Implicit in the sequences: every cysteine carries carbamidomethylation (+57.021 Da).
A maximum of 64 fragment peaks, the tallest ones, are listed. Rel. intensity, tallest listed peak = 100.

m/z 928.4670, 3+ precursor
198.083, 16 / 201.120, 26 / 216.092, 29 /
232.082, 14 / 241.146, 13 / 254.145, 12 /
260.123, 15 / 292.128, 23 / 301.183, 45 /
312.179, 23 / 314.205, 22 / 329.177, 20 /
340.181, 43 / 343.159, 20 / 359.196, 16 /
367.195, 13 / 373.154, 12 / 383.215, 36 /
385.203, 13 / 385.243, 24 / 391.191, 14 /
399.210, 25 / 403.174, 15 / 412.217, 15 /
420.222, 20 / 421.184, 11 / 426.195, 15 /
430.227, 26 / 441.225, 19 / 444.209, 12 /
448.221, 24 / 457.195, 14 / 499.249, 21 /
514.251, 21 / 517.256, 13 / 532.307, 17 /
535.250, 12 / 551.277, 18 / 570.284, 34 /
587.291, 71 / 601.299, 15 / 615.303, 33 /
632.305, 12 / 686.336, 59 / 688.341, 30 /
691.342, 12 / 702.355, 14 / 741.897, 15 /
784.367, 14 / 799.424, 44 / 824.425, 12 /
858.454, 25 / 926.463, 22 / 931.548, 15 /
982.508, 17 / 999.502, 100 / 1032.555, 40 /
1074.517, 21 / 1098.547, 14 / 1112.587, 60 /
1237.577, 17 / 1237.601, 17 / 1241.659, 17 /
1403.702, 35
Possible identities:
* ASGLTSATMLGFSGVYQLAELATMAHR [confident]
Modified residues: none
Chemical formula: C121H195N33O38S2
Matched intensity: 47%
Cleavages seen: 14 of 26
Source protein: Internal virion protein (gp37, A9J7C5)
Organism: Pseudomonas phage
Precursor neutral mass: 2782.379 Da
Order not shown by the fragments: A1-L4, T8-M9, L10-V15, Y16-Q17, A19-E20, H26-R27
Peak identities:
198.083, 16 [b_3-H2O+] / 201.120, 26 [unassigned] / 216.092, 29 [unassigned] /
232.082, 14 [unassigned] / 241.146, 13 [unassigned] / 254.145, 12 [unassigned] /
260.123, 15 [internal TSA] / 292.128, 23 [internal GFS] / 301.183, 45 [a_4+] /
312.179, 23 [y_2+] / 314.205, 22 [unassigned] / 329.177, 20 [b_4+] /
340.181, 43 [unassigned] / 343.159, 20 [unassigned] / 359.196, 16 [unassigned] /
367.195, 13 [unassigned] / 373.154, 12 [unassigned] / 383.215, 36 [y_3+] /
385.203, 13 [unassigned] / 385.243, 24 [unassigned] / 391.191, 14 [unassigned] /
399.210, 25 [unassigned] / 403.174, 15 [unassigned] / 412.217, 15 [b_5-H2O+] /
420.222, 20 [unassigned] / 421.184, 11 [unassigned] / 426.195, 15 [unassigned] /
430.227, 26 [b_5+] / 441.225, 19 [unassigned] / 444.209, 12 [unassigned] /
448.221, 24 [internal GVYQ] / 457.195, 14 [unassigned] / 499.249, 21 [b_6-H2O+] /
514.251, 21 [y_4+] / 517.256, 13 [b_6+] / 532.307, 17 [unassigned] /
535.250, 12 [unassigned] / 551.277, 18 [unassigned] / 570.284, 34 [b_7-H2O+] /
587.291, 71 [unassigned] / 601.299, 15 [unassigned] / 615.303, 33 [y_5+] /
632.305, 12 [unassigned] / 686.336, 59 [y_6+] / 688.341, 30 [unassigned] /
691.342, 12 [unassigned] / 702.355, 14 [y_12++] / 741.897, 15 [unassigned] /
784.367, 14 [unassigned] / 799.424, 44 [y_7+] / 824.425, 12 [unassigned] /
858.454, 25 [unassigned] / 926.463, 22 [unassigned] / 931.548, 15 [unassigned] /
982.508, 17 [y_18++] / 999.502, 100 [y_9+] / 1032.555, 40 [unassigned] /
1074.517, 21 [unassigned] / 1098.547, 14 [y_20++] / 1112.587, 60 [y_10+] /
1237.577, 17 [unassigned] / 1237.601, 17 [unassigned] / 1241.659, 17 [unassigned] /
1403.702, 35 [y_12+]

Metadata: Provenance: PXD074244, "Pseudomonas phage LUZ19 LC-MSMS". The origin of the sample is Pseudomonas phage LUZ19. The protease here was trypsin. Recorded on impact II.